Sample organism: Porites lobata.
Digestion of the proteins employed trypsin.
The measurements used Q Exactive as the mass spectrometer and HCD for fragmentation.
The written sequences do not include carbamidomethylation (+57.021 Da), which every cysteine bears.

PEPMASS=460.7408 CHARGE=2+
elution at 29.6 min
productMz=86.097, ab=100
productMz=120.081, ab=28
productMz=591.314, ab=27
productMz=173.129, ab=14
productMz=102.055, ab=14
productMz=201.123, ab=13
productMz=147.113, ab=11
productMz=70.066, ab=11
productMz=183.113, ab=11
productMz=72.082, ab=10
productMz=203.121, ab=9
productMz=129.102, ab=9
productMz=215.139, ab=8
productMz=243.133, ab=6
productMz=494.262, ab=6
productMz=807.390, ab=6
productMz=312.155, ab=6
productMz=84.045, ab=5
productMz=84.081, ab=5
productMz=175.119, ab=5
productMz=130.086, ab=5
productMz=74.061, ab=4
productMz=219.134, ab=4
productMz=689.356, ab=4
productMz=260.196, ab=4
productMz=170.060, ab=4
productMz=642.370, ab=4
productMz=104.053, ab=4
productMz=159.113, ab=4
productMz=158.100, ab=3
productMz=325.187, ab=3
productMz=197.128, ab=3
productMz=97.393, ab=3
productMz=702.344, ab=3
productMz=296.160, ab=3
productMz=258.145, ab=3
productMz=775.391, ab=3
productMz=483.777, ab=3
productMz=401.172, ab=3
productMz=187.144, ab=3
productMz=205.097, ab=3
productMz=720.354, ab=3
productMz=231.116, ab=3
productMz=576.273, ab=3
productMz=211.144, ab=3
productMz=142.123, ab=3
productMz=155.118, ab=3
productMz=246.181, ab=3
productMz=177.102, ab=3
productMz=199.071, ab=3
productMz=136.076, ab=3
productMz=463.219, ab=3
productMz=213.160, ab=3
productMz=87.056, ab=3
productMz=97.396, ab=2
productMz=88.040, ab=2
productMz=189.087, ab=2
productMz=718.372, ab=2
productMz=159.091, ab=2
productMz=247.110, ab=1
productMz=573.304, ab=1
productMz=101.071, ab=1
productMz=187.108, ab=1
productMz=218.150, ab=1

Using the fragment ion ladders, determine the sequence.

The precursor sits at m/z 460.7408 with charge 2+, so the neutral mass is 919.467 Da.

y ladder, starting at 19.018 for water plus a proton, read from the C-terminus:
y1 147.113: +128.095 = K
y ion 494.262: +347.149 = an open gap
y ion 591.314: +97.052 = P
y ion 720.354: +129.040 = E
y ion 807.390: +87.036 = S
What remains between the final y ion and the whole peptide (MH+)? 113.08 = L/I

Partial sequence: LSEP{347.149}K. L = Leu or Ile.

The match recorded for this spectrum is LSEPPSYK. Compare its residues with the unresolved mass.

PSY accounts for the 347.149 gap (calc. 347.148).
The peptide's calculated mass is 919.465 Da.

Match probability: 99%
Identified fragments: 70.066 [imm(P)]; 84.045 [imm(E-H2O)]; 84.081 [imm(K-NH3)]; 86.097 [imm(L/I)]; 102.055 [imm(E)]; 129.102 [y1-H2O]; 130.086 [y1-NH3]; 136.076 [imm(Y)]; 147.113 [y1]; 173.129 [a2]; 183.113 [b2-H2O]; 201.123 [b2]; 296.160 [y5++]; 312.155 [b3-H2O]; 494.262 [y4]; 573.304 [y5-H2O]; 591.314 [y5]; 702.344 [y6-H2O]; 720.354 [y6]; 807.390 [y7]